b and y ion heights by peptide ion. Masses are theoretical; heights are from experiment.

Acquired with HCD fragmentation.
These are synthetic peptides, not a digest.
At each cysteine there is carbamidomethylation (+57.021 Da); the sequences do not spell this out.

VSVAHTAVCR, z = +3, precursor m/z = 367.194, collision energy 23
mz=175.12 int=24 = y1,
mz=187.11 int=92 = b2,
mz=372.18 int=128 = y6^2,
mz=407.70 int=151 = y7^2,
mz=434.22 int=34 = y3,
mz=457.24 int=252 = y8^2,
mz=494.27 int=18 = b5,
mz=500.75 int=1000 = y9^2,
mz=505.26 int=49 = y4,
mz=606.30 int=108 = y5,
mz=743.36 int=29 = y6,
mz=814.40 int=27 = y7

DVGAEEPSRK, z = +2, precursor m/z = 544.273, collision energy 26
mz=147.11 int=24 = y1,
mz=215.10 int=257 = b2,
mz=272.12 int=258 = b3,
mz=303.21 int=8 = y2,
mz=343.16 int=166 = b4,
mz=373.20 int=34 = y6^2,
mz=390.25 int=8 = y3,
mz=408.71 int=111 = y7^2,
mz=437.22 int=1000 = y8^2,
mz=472.20 int=105 = b5,
mz=486.76 int=406 = y9^2,
mz=487.30 int=386 = y4,
mz=601.25 int=109 = b6,
mz=616.34 int=278 = y5,
mz=745.38 int=411 = y6,
mz=816.42 int=86 = y7,
mz=873.44 int=684 = y8,
mz=941.43 int=29 = b9

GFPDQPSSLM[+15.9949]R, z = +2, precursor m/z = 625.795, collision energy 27
mz=175.12 int=10 = y1,
mz=205.10 int=25 = b2,
mz=302.15 int=4 = b3,
mz=305.15 int=4 = y5^2,
mz=322.15 int=9 = y2,
mz=353.68 int=7 = y6^2,
mz=417.18 int=5 = b4,
mz=417.71 int=22 = y7^2,
mz=435.24 int=7 = y3,
mz=475.22 int=2 = y8^2,
mz=522.27 int=13 = y4,
mz=523.75 int=1000 = y9^2,
mz=545.24 int=35 = b5,
mz=597.28 int=10 = y10^2,
mz=609.30 int=22 = y5,
mz=706.36 int=368 = y6,
mz=729.32 int=1 = b7,
mz=834.41 int=56 = y7,
mz=929.44 int=1 = b9,
mz=949.44 int=56 = y8,
mz=1046.49 int=78 = y9

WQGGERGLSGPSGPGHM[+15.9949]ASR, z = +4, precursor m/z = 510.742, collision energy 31
mz=175.12 int=50 = y1,
mz=262.15 int=48 = y2,
mz=309.14 int=168 = y5^2,
mz=315.15 int=118 = b2,
mz=333.19 int=146 = y3,
mz=337.66 int=16 = y6^2,
mz=338.16 int=56 = y10^3,
mz=386.18 int=417 = y12^3,
mz=386.18 int=417 = b7^2,
mz=386.18 int=417 = y7^2,
mz=414.69 int=294 = y8^2,
mz=458.21 int=70 = y9^2,
mz=480.22 int=182 = y4,
mz=486.24 int=88 = b9^2,
mz=494.91 int=20 = y15^3,
mz=506.74 int=219 = y10^2,
mz=535.25 int=129 = y11^2,
mz=556.93 int=74 = y17^3,
mz=569.93 int=111 = b17^3,
mz=575.94 int=1000 = y18^3,
mz=578.76 int=97 = y12^2,
mz=617.28 int=104 = y5,
mz=618.63 int=309 = y19^3,
mz=674.30 int=123 = y6,
mz=771.35 int=223 = b7,
mz=771.36 int=223 = y7,
mz=828.38 int=131 = y8,
mz=915.41 int=116 = y9

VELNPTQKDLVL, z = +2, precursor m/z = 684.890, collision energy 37
mz=132.10 int=150 = y1,
mz=229.12 int=1000 = b2,
mz=231.17 int=166 = y2,
mz=342.20 int=135 = b3,
mz=456.25 int=37 = b4,
mz=457.27 int=67 = y8^2,
mz=513.27 int=34 = b9^2,
mz=587.38 int=97 = y5,
mz=715.43 int=55 = y6,
mz=816.48 int=41 = y7,
mz=910.50 int=54 = b8,
mz=913.54 int=165 = y8,
mz=1025.53 int=248 = b9,
mz=1027.58 int=39 = y9,
mz=1138.61 int=144 = b10

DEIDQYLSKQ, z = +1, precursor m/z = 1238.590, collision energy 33
mz=147.08 int=165 = y1,
mz=245.08 int=1000 = b2,
mz=275.17 int=561 = y2,
mz=358.16 int=762 = b3,
mz=362.20 int=662 = y3,
mz=473.19 int=587 = b4,
mz=475.29 int=483 = y4,
mz=601.25 int=700 = b5,
mz=638.35 int=355 = y5,
mz=764.31 int=884 = b6,
mz=766.41 int=145 = y6,
mz=877.39 int=146 = b7,
mz=881.44 int=126 = y7,
mz=964.43 int=60 = b8,
mz=994.52 int=49 = y8,
mz=1092.52 int=24 = b9,
mz=1123.56 int=32 = y9

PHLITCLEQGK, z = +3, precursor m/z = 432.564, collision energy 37
mz=147.11 int=82 = y1,
mz=204.13 int=236 = y2,
mz=231.15 int=3 = b4^2,
mz=235.12 int=1000 = b2,
mz=281.67 int=30 = b5^2,
mz=332.19 int=122 = y3,
mz=348.20 int=314 = b3,
mz=361.69 int=3 = b6^2,
mz=461.24 int=157 = y4,
mz=461.29 int=80 = b4,
mz=562.33 int=36 = b5,
mz=574.32 int=172 = y5,
mz=722.37 int=29 = b6,
mz=734.35 int=48 = y6

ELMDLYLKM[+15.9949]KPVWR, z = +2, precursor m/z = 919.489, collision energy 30
mz=175.12 int=362 = y1,
mz=243.13 int=485 = b2,
mz=361.20 int=137 = y2,
mz=374.17 int=70 = b3,
mz=460.27 int=42 = y3,
mz=480.78 int=72 = y7^2,
mz=489.20 int=539 = b4,
mz=537.32 int=74 = y8^2,
mz=557.32 int=1000 = y4,
mz=602.29 int=316 = b5,
mz=618.85 int=146 = y9^2,
mz=675.39 int=476 = y10^2,
mz=685.41 int=482 = y5,
mz=732.91 int=149 = y11^2,
mz=765.35 int=294 = b6,
mz=798.43 int=303 = y12^2,
mz=832.43 int=535 = b13^2,
mz=832.45 int=535 = y6,
mz=854.97 int=110 = y13^2,
mz=960.54 int=596 = y7,
mz=1006.53 int=26 = b8,
mz=1073.63 int=549 = y8,
mz=1153.56 int=38 = b9,
mz=1236.69 int=444 = y9,
mz=1281.66 int=66 = b10,
mz=1349.78 int=82 = y10,
mz=1464.80 int=107 = y11,
mz=1595.84 int=43 = y12,
mz=1663.86 int=29 = b13

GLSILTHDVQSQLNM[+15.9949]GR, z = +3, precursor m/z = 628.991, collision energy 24
mz=171.11 int=313 = b2,
mz=175.12 int=19 = y1,
mz=232.14 int=103 = y2,
mz=247.11 int=30 = y4^2,
mz=258.14 int=203 = b3,
mz=303.66 int=79 = y5^2,
mz=367.68 int=82 = y6^2,
mz=371.23 int=86 = b4,
mz=379.18 int=91 = y3,
mz=411.20 int=235 = y7^2,
mz=419.23 int=22 = b8^2,
mz=468.76 int=115 = b9^2,
mz=475.23 int=133 = y8^2,
mz=484.31 int=49 = b5,
mz=493.22 int=853 = y4,
mz=532.79 int=304 = b10^2,
mz=576.31 int=213 = b11^2,
mz=582.28 int=14 = y10^2,
mz=606.30 int=858 = y5,
mz=640.34 int=215 = b12^2,
mz=650.81 int=100 = y11^2,
mz=696.88 int=141 = b13^2,
mz=701.33 int=290 = y12^2,
mz=722.42 int=29 = b7,
mz=734.36 int=239 = y6,
mz=753.90 int=12 = b14^2,
mz=757.87 int=538 = y13^2,
mz=814.41 int=237 = y14^2,
mz=821.39 int=654 = y7,
mz=827.42 int=40 = b15^2,
mz=837.45 int=92 = b8,
mz=857.93 int=1000 = y15^2,
mz=936.51 int=335 = b9,
mz=949.45 int=115 = y8,
mz=1048.52 int=10 = y9,
mz=1064.57 int=197 = b10,
mz=1151.61 int=53 = b11,
mz=1163.55 int=16 = y10,
mz=1279.66 int=43 = b12

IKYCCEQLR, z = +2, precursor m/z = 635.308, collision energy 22
mz=175.12 int=65 = y1,
mz=242.19 int=481 = b2,
mz=288.20 int=27 = y2,
mz=405.25 int=113 = b3,
mz=416.26 int=25 = y3,
mz=514.72 int=90 = y7^2,
mz=545.30 int=20 = y4,
mz=565.28 int=31 = b4,
mz=578.77 int=504 = y8^2,
mz=705.33 int=75 = y5,
mz=854.35 int=22 = b6,
mz=865.37 int=264 = y6,
mz=982.41 int=22 = b7,
mz=1028.43 int=1000 = y7,
mz=1095.50 int=48 = b8

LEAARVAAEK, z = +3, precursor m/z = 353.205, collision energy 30
mz=147.11 int=764 = y1,
mz=243.13 int=186 = b2,
mz=259.15 int=34 = y5^2,
mz=276.16 int=122 = y2,
mz=337.20 int=10 = y6^2,
mz=347.19 int=114 = y3,
mz=372.72 int=78 = y7^2,
mz=408.24 int=1000 = y8^2,
mz=418.23 int=79 = y4,
mz=472.76 int=769 = y9^2,
mz=517.30 int=57 = y5,
mz=673.40 int=22 = y6,
mz=711.41 int=7 = b7,
mz=744.44 int=76 = y7,
mz=815.47 int=57 = y8

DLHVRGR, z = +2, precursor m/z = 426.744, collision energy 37
mz=175.12 int=319 = y1,
mz=232.14 int=230 = y2,
mz=244.16 int=53 = y4^2,
mz=311.18 int=21 = b5^2,
mz=312.69 int=480 = y5^2,
mz=366.18 int=366 = b3,
mz=369.23 int=1000 = y6^2,
mz=388.24 int=44 = y3,
mz=465.25 int=39 = b4,
mz=487.31 int=121 = y4,
mz=624.37 int=53 = y5,
mz=678.37 int=13 = b6

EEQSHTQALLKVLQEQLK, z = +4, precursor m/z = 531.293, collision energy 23
mz=147.11 int=14 = y1,
mz=259.09 int=24 = b2,
mz=260.20 int=8 = y2,
mz=404.60 int=36 = y10^3,
mz=428.27 int=15 = y11^3,
mz=493.31 int=42 = y8^2,
mz=504.64 int=47 = y13^3,
mz=517.30 int=44 = y4,
mz=549.85 int=231 = y9^2,
mz=550.33 int=222 = y14^3,
mz=579.34 int=1000 = y15^3,
mz=606.39 int=257 = y10^2,
mz=622.03 int=333 = y16^3,
mz=641.91 int=409 = y11^2,
mz=645.36 int=32 = y5,
mz=665.04 int=43 = y17^3,
mz=705.94 int=40 = y12^2,
mz=739.40 int=37 = b13^2,
mz=756.46 int=46 = y13^2,
mz=758.44 int=35 = y6,
mz=857.51 int=36 = y7

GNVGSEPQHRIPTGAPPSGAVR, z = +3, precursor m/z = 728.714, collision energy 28
mz=172.07 int=323 = b2,
mz=175.12 int=45 = y1,
mz=271.14 int=91 = b3,
mz=328.16 int=46 = b4,
mz=342.20 int=153 = y7^2,
mz=415.19 int=27 = b5,
mz=505.27 int=133 = y11^2,
mz=531.76 int=188 = b10^2,
mz=544.24 int=46 = b6,
mz=586.33 int=45 = y6,
mz=588.30 int=312 = b11^2,
mz=636.83 int=30 = b12^2,
mz=639.87 int=169 = y13^2,
mz=683.38 int=248 = y7,
mz=687.35 int=53 = b13^2,
mz=708.40 int=119 = y14^2,
mz=715.86 int=47 = b14^2,
mz=751.38 int=218 = b15^2,
mz=754.42 int=21 = y8,
mz=772.43 int=47 = y15^2,
mz=799.91 int=22 = b16^2,
mz=811.44 int=91 = y9,
mz=820.95 int=1000 = y16^2,
mz=885.47 int=156 = y17^2,
mz=906.41 int=52 = b9,
mz=912.49 int=47 = y10,
mz=928.99 int=203 = y18^2,
mz=957.50 int=719 = y19^2,
mz=1005.51 int=33 = b21^2,
mz=1007.03 int=64 = y20^2,
mz=1009.54 int=319 = y11,
mz=1122.63 int=24 = y12,
mz=1175.59 int=50 = b11,
mz=1501.75 int=31 = b15